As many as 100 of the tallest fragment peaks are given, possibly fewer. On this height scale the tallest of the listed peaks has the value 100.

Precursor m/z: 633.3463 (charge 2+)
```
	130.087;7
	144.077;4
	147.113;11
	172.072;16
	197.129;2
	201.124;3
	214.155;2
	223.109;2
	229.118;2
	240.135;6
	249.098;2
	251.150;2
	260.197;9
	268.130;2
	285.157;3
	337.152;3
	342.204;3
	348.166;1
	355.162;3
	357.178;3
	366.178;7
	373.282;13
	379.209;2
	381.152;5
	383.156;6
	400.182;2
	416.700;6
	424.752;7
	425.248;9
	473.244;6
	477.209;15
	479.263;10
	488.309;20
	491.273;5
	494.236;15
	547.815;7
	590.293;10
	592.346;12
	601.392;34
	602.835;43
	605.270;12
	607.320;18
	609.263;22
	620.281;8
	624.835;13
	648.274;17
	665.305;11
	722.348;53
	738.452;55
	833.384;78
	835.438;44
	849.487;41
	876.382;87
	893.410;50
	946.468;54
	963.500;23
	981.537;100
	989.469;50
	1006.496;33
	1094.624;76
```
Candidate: (+43.01)-QLDQHLDLLK (0.60)
Peak assignments: y8 981.537, b7-NH3 876.382, y9 1094.624, y6 738.452, b8-NH3 989.469, b7 893.410, y7-NH3 849.487, y5 601.392, b8 1006.496, y4 488.309, b5-NH3 648.274, b1 172.072, internal LDQH 494.236, precursor-NH3²⁺ 624.835, y3 373.282, b5 665.305, y1 147.113, internal HLDL 479.263, y2 260.197, y7-NH3²⁺ 425.248, y9²⁺ 547.815, internal HLD 366.178, y1-NH3 130.087, y7-H2O²⁺ 424.752, b3-NH3 383.156, y8²⁺ 491.273, internal DQH 381.152, a1 144.077, internal LDL 342.204, internal LD-CO 201.124, internal LDQ 357.178, b2 285.157, internal LD 229.118, b3 400.182, internal HL 251.150, b2-NH3 268.130, internal QHL 379.209

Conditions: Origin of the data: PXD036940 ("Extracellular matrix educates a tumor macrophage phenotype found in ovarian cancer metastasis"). The sample was taken from Homo sapiens. Conditions of this sample: clinical group: ovarian cancer metastasis; extract: ECM enrichment, urea solubilization, trypsin digest. Enzymatic digestion was performed using trypsin. Acquired on Q Exactive.